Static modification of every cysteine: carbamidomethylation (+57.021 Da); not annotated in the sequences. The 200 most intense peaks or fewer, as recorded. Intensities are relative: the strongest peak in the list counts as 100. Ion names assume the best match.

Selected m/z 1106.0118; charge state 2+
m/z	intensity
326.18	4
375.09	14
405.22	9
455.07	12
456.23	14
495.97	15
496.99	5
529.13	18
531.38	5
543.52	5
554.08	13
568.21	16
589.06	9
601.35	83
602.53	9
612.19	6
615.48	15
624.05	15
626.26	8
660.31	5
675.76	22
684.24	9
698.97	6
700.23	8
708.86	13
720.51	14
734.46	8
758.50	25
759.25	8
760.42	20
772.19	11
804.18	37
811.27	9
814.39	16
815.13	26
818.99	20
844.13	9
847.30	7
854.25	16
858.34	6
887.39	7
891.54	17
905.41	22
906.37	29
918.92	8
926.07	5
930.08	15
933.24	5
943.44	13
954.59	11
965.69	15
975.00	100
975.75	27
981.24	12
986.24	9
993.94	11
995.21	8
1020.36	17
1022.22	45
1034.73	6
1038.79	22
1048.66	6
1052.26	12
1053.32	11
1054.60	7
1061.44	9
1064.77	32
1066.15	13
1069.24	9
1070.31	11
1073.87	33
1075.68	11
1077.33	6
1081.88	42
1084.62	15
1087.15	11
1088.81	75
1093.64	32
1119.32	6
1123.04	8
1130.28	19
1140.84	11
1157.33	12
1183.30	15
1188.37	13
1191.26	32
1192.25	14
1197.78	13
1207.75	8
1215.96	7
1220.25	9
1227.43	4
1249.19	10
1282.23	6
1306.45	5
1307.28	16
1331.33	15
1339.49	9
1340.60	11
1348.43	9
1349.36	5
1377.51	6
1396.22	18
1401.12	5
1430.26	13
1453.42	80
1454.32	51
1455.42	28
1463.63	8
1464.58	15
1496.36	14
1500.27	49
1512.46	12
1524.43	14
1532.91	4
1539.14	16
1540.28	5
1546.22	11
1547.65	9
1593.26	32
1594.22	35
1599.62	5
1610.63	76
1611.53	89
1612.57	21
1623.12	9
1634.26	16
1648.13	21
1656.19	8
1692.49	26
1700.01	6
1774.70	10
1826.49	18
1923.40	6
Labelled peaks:
y3 +DIK: 375.09
y5 +PE: 601.35
y6 +V: 700.23
y7 +D: 815.13
y9 +M(+15.99)D: 1077.33
y10 +N: 1191.26
y11 +D: 1306.45
y12 +F: 1453.42
y17^2+: 975.00
b7: 758.50
b8 +F: 905.41
b9 +D: 1020.36
b14: 1610.63
b4-H2O: 455.07
b8-H2O: 887.39
y5 isotope: 602.53
y10 isotope: 1192.25
y12 isotope: 1454.32
b14 isotope: 1611.53
Candidate peptides:
* VYPLDAVFDNM(+15.99)DDVPEDIK [99%]
Chemical formula: C98H147N21O35S
Calculated mass: 2210.0089 Da
Share of listed intensity explained: 29%
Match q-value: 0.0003
Protein: enoyl-[acyl-carrier-protein] reductase (NADH) (KP509_06G038100, A0A8T2ULW4)
Position in protein: 165-183
Species: Ceratopteris richardii

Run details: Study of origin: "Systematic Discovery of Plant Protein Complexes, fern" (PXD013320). Species: Ceratopteris richardii. Experimental condition: run type: fraction series; material: frond extract; extract: native extract, size exclusion chromatography. Cleaved with trypsin. Measured on Orbitrap Fusion. Fragment tolerance: 0.5 m/z.